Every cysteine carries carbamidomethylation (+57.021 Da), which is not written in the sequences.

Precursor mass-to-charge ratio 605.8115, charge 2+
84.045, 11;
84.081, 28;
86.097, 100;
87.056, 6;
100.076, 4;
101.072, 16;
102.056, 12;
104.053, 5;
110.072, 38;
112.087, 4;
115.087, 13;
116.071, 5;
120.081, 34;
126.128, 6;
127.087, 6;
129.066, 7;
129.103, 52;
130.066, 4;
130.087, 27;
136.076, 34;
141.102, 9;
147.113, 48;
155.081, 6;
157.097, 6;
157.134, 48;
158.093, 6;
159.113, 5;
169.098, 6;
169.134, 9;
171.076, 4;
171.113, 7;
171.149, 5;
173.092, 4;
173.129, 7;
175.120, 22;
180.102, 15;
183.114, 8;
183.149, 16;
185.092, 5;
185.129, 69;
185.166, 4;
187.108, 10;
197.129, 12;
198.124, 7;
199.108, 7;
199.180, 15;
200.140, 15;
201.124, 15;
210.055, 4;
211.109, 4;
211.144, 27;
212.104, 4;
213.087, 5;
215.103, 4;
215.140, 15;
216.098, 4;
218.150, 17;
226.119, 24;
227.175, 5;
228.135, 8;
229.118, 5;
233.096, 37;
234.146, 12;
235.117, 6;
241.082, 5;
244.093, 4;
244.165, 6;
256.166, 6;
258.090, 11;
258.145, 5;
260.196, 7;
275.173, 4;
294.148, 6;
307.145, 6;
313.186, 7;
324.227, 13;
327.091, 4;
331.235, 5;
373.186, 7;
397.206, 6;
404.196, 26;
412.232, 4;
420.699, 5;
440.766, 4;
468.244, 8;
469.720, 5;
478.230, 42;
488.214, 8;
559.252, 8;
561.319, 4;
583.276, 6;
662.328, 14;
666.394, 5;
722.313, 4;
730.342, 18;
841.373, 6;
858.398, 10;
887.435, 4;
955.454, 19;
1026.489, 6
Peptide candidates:
* ALAPQFDAYSK - confident
Modified residues: none; Formula: C56H83N13O17; Precursor error: +4.5 ppm; Backbone bonds with an ion: 9 of 10; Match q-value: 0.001; Protein's organism: Caenorhabditis elegans; Measured neutral mass: 1209.608 Da; Residues whose order the peaks leave open: A1-L2
Fragment annotation:
m/z 147.113: y1
m/z 234.146: y2
m/z 397.206: y3
m/z 468.244: y4
m/z 583.276: y5
m/z 730.342: y6
m/z 858.398: y7
m/z 955.454: y8
m/z 478.230: y8²⁺
m/z 1026.489: y9
m/z 185.129: b2
m/z 256.166: b3
m/z 129.103: y1-H2O
m/z 130.087: y1-NH3
m/z 841.373: y7-NH3
m/z 420.699: y7-H2O²⁺
m/z 469.720: y8-NH3²⁺
m/z 157.134: a2
m/z 373.186: int(PQF)
m/z 488.214: int(PQFD)
m/z 559.252: int(PQFDA)
m/z 722.313: int(PQFDAY)
m/z 84.045: imm. Q-NH3
m/z 84.081: imm. K-NH3
m/z 86.097: imm. L/I
m/z 101.072: imm. Q
m/z 120.081: imm. F
m/z 136.076: imm. Y

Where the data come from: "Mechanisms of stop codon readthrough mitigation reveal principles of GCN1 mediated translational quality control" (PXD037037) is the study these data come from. The study's record names Caenorhabditis elegans and Homo sapiens. Protein cleavage by trypsin. Recorded with HCD fragmentation (instrument: Q Exactive HF).